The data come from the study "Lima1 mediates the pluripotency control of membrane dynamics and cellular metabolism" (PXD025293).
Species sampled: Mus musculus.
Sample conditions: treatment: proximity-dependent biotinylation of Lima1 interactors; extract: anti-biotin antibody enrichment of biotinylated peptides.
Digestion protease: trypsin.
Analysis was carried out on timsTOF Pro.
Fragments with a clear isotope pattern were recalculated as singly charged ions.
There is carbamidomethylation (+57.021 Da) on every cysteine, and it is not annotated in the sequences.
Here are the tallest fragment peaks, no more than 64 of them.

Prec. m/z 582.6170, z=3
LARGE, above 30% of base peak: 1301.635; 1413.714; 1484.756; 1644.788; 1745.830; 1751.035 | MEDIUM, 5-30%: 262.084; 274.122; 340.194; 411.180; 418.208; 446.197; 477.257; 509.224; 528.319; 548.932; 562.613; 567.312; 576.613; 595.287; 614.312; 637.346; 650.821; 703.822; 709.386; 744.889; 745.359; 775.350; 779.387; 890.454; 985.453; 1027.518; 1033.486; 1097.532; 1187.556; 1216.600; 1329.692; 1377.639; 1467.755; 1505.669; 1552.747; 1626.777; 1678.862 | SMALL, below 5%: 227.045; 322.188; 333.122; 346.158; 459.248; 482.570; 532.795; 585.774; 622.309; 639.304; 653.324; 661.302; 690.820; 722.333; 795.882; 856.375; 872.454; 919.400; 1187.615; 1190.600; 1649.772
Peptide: TCAILCHIYHHALH (99%)
Modifications: only the fixed ones | Chemical formula: C77H116N24O19S2 | Cleavages seen: 11 of 13 | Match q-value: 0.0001 | From protein: Eukaryotic translation initiation factor 3 subunit C (Eif3c, Q8R1B4) | Observed mass: 1744.829 Da | Specificity: one end was not made by the enzyme | Order taken from the database: I8-Y9, A12-L13
Annotated peaks:
- 340.194: y3
- 477.257: y4
- 614.312: y5
- 890.454: y7
- 1027.518: y8
- 1187.556: y9
- 650.821: y10 2+
- 1413.714: y11
- 1484.756: y12
- 1644.788: y13
- 548.932: y13 3+
- 262.084: b2
- 333.122: b3
- 856.375: b7
- 703.822: b11 2+
- 795.882: b13 2+
- 322.188: y3-H2O
- 459.248: y4-H2O
- 576.613: parent-H2O 3+
- 1745.830: parent
- 274.122: internal LC
- 346.158: internal HHA
- 411.180: internal LCH
- 509.224: internal YHHA